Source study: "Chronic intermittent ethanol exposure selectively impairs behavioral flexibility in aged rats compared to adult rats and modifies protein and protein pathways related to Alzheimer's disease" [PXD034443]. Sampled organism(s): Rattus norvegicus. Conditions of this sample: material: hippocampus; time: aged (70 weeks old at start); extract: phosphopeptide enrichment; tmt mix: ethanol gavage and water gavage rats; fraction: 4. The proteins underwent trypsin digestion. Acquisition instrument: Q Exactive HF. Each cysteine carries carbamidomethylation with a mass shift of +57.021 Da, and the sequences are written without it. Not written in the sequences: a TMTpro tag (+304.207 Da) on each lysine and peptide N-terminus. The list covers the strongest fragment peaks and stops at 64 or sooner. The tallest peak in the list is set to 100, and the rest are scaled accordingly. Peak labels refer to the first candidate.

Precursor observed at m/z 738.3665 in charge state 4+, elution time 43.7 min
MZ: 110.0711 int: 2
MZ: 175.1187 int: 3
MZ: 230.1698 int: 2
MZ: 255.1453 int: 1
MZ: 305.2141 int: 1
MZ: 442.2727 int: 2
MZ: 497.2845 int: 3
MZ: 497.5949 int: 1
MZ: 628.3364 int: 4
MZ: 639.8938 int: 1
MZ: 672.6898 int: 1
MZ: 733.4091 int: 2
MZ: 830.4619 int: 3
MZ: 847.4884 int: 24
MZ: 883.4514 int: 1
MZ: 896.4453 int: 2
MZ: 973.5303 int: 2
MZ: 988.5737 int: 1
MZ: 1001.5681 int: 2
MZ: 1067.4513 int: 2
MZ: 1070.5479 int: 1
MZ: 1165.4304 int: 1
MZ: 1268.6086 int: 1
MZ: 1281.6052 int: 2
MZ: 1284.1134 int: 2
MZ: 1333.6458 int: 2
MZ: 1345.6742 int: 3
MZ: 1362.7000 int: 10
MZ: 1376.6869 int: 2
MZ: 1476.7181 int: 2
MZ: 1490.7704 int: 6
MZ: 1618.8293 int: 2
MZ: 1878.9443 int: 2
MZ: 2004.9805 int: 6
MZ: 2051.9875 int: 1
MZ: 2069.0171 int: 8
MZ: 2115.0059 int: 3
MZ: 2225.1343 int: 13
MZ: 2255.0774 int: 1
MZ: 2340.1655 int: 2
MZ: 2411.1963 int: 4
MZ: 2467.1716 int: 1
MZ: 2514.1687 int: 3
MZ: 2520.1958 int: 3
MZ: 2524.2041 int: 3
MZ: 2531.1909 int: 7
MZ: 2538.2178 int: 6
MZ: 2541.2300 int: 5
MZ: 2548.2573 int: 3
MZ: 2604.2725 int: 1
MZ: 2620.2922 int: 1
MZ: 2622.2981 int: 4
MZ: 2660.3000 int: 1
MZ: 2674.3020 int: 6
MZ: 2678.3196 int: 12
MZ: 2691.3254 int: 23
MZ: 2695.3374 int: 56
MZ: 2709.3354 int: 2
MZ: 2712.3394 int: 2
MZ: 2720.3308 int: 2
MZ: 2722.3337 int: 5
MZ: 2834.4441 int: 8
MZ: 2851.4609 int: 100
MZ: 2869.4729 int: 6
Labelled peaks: y(1) 175.1187 | y(4) 497.2845 | y(7) 847.4884 | b(1) 442.2727 | b(3) 628.3364 | b(8) 1490.7704 | b(8)(3+) 497.5949 | b(9) 1618.8293 | b(10)(2+) 883.4514 | y(2)-NH3 255.1453 | y(6)-NH3 733.4091 | y(7)-NH3 830.4619 | y(9)-H3PO4 973.5303 | y(12)-H3PO4 1362.7000 | y(17)-H3PO4 2225.1343 | y(18)-H3PO4 2340.1655 | y(19)-H3PO4 2411.1963 | imm. H 110.0711 | cleaved tag 305.2141
Potential peptides:
- HADGEKEDQFNGS(+79.97)PPRPQPR [0.99]
PTMs: phosphorylation on S13
Matched intensity: 22%
Bond coverage: 8 of 19
Residues whose order the peaks leave open: A2-D3, G4-D8, N11-S13, P14-R16, P17-P19